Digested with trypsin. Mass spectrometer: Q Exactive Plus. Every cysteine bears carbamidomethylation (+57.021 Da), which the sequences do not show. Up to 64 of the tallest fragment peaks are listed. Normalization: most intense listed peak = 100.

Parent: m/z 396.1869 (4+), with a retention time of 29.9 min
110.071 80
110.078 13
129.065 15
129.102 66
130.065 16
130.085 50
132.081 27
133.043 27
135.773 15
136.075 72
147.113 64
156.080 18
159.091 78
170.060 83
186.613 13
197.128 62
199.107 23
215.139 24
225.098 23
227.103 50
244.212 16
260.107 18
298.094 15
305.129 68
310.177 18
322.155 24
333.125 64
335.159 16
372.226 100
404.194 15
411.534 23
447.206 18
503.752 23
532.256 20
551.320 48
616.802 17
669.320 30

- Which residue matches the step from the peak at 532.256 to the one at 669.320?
  The gap is 137.064, which matches histidine (H), residue mass 137.059.

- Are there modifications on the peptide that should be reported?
  No modifications to list.

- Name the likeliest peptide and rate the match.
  {"WYPEISHHCPGAK": 0.99}

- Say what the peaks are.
  immonium H	110.071
int GA	129.065
y1-H2O	129.102
y1-NH3	130.085
immonium C(cam)	133.043
immonium Y	136.075
y1	147.113
immonium W	159.091
y4(2+)	186.613
int PE-CO	199.107
int SH	225.098
int PE	227.103
a2	322.155
y6(2+)	335.159
y4	372.226
y11(3+)	411.534
b3	447.206
y9(2+)	503.752
y5	532.256
y11(2+)	616.802
y6	669.320